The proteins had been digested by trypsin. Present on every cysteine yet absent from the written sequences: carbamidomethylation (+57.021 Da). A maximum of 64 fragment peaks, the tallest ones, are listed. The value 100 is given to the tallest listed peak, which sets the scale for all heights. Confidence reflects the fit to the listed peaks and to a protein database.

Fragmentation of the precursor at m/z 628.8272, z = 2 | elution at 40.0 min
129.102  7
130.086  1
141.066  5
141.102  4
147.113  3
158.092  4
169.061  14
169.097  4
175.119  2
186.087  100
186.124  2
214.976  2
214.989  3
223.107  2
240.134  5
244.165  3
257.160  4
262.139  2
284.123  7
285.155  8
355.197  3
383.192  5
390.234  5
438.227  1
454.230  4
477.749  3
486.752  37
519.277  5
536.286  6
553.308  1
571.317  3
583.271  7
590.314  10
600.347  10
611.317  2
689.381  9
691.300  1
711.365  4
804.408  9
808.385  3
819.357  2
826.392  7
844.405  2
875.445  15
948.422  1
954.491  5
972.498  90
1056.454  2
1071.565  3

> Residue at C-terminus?
The residue is lysine (K).

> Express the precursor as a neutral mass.
1255.640 Da, i.e. (m/z − 1.00728) × 2.

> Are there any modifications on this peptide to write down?
No, none to report.

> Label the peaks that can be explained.
y1-H2O: 129.10
y1-NH3: 130.09
int(PA-CO): 141.10
y1: 147.11
a2: 158.09
b2-NH3: 169.06
int(PA): 169.10
b2: 186.09
a3: 257.16
y2: 262.14
int(PAD): 284.12
b3: 285.16
int(VPAD): 383.19
y3: 390.23
y8²⁺: 438.23
int(PADVA): 454.23
y9-H2O²⁺: 477.75
y9²⁺: 486.75
y4: 519.28
y10²⁺: 536.29
int(PADVAE): 583.27
y5: 590.31
y6: 689.38
y7: 804.41
y8: 875.45
y9-H2O: 954.49
y9: 972.50
y10: 1071.57

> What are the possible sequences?
- ANVPADVAEKDK, probability 0.99

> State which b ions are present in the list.
b2 and b3.

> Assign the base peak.
m/z 186.087 represents b2, namely the first 2 residues (AN), charge 1+.

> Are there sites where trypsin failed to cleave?
No cut occurred after K10, so the count is 1.

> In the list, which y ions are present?
y1, y2, y3, y4, y5, y6, y7, y8, y9 and y10.